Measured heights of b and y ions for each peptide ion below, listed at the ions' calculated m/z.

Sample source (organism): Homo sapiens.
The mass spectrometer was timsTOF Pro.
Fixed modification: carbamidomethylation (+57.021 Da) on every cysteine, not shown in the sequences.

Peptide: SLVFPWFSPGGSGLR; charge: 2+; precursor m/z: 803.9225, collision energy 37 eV
201.123 82 b(2)
300.192 100 b(3)
447.260 50 b(4)
546.299 70 y(6)
643.352 74 y(7)
730.384 77 y(8)
730.392 72 b(6)
877.453 13 y(9)
877.461 13 b(7)
1063.532 72 y(10)
1160.585 49 y(11)

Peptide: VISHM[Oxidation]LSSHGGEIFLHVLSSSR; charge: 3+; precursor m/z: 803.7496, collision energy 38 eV
262.151 14 y(2)
349.183 31 y(3)
349.189 27 b(6)++
393.217 72 y(7)++
436.215 62 y(4)
436.221 39 b(8)++
437.251 33 b(4)
449.759 28 y(8)++
504.750 33 b(9)++
523.293 21 y(9)++
549.299 93 y(5)
561.772 49 b(11)++
579.835 35 y(10)++
584.286 33 b(5)
626.293 29 b(12)++
648.367 100 y(6)
672.867 46 y(12)++
682.835 40 b(13)++
697.370 61 b(6)
701.378 39 y(13)++
756.369 27 b(14)++
769.907 74 y(14)++
784.402 26 b(7)
785.426 71 y(7)
812.911 37 b(15)++
813.423 68 y(15)++
856.939 5 y(16)++
871.434 28 b(8)
881.441 62 b(16)++
898.510 14 y(8)
913.481 34 y(17)++
930.975 27 b(17)++
986.999 33 y(18)++
987.517 16 b(18)++
1008.493 21 b(9)
1045.579 36 y(9)
1055.529 11 y(19)++
1065.515 29 b(10)
1099.045 35 y(20)++
1155.587 14 y(21)++
1158.663 5 y(10)
1251.579 18 b(12)
1287.706 5 y(11)
1344.727 11 y(12)
1401.749 12 y(13)

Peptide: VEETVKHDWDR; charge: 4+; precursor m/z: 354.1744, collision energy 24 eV
229.118 100 b(2)
290.146 67 y(2)
364.659 64 y(5)++
476.225 66 y(3)
528.765 71 y(8)++
591.252 60 y(4)
728.311 90 y(5)
856.406 17 y(6)

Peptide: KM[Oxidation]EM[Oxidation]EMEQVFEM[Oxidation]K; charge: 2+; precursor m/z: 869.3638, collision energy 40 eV
294.148 79 y(2)
405.180 69 b(3)
423.191 55 y(3)
570.259 100 y(4)
669.328 58 y(5)
681.258 82 b(5)
797.386 69 y(6)
812.299 79 b(6)
926.429 66 y(7)
1057.469 81 y(8)
1186.512 74 y(9)

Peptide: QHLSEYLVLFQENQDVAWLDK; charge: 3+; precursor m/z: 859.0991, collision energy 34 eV
375.224 59 y(3)
542.295 53 b(9)++
561.303 56 y(4)
609.293 37 y(10)++
615.830 80 b(10)++
632.340 74 y(5)
731.409 27 y(6)
744.380 100 b(12)++
801.402 11 b(13)++
871.431 21 b(7)
922.944 41 b(15)++
970.499 37 b(8)
974.494 25 y(8)
1007.997 78 b(17)++
1088.537 44 y(9)
1217.580 36 y(10)
1224.116 78 y(20)++
1345.638 35 y(11)

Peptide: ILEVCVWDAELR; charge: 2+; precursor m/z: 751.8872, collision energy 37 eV
227.175 65 b(2)
356.218 67 b(3)
417.246 49 y(3)
488.283 26 y(4)
603.310 67 y(5)
615.317 27 b(5)
789.389 61 y(6)
888.457 100 y(7)
900.465 49 b(7)
1048.488 36 y(8)
1147.556 31 y(9)
1276.599 49 y(10)
1389.683 31 y(11)

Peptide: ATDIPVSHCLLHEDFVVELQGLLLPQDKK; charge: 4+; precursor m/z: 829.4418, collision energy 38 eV
275.208 23 y(2)
288.119 32 b(3)
308.177 49 y(5)++
390.235 22 y(3)
401.203 25 b(4)
518.293 30 y(4)
547.769 23 b(10)++
570.343 23 y(10)++
597.324 23 b(6)
615.346 100 y(5)
626.885 9 y(11)++
672.840 34 b(12)++
684.356 30 b(7)
728.430 50 y(6)
821.415 20 b(8)
841.514 26 y(7)
864.009 9 y(15)++
868.409 29 b(15)++
917.943 15 b(16)++
954.598 14 y(8)
967.477 12 b(17)++
1011.620 27 y(9)
1031.999 11 b(18)++
1054.573 19 y(18)++
1088.541 20 b(19)++
1139.678 10 y(10)
1152.570 20 b(20)++
1181.081 39 b(21)++
1247.672 4 y(21)++
1359.718 25 y(23)++

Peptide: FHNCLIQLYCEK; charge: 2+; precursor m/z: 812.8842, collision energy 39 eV
276.155 22 y(2)
285.135 100 b(2)
399.178 64 b(3)
436.186 49 y(3)
559.208 7 b(4)
599.249 65 y(4)
672.292 56 b(5)
712.333 33 y(5)
785.376 26 b(6)
840.392 58 y(6)
913.435 25 b(7)
953.476 51 y(7)
1026.519 24 b(8)
1066.560 11 y(8)
1189.582 12 b(9)
1226.591 28 y(9)
1340.634 21 y(10)
1478.656 18 b(11)

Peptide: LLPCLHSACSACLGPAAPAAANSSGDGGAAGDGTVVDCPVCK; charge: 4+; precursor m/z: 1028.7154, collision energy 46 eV
307.143 89 y(2)
406.212 46 y(3)
484.259 29 b(4)
503.265 100 y(4)
570.270 37 b(10)++
605.789 36 b(11)++
625.281 32 y(11)++
653.792 33 y(12)++
663.295 46 y(5)
685.804 51 b(12)++
689.310 14 y(13)++
734.402 17 b(6)
742.346 35 b(13)++
753.340 33 y(15)++
770.857 12 b(14)++
778.322 87 y(6)
819.383 53 b(15)++
854.902 28 b(16)++
877.391 92 y(7)
890.421 36 b(17)++
892.471 13 b(8)
954.907 25 y(20)++
974.466 32 b(19)++
976.459 32 y(8)
1045.503 33 b(21)++
1047.447 33 y(22)++
1052.502 13 b(9)
1077.507 39 y(9)
1134.528 36 y(10)
1146.040 10 b(23)++
1167.010 29 y(25)++
1210.571 25 b(11)
1249.555 26 y(11)
1286.574 25 y(28)++
1306.577 32 y(12)
1332.602 34 b(28)++
1368.120 13 b(29)++
1370.601 23 b(12)
1377.614 51 y(13)
1540.707 6 b(14)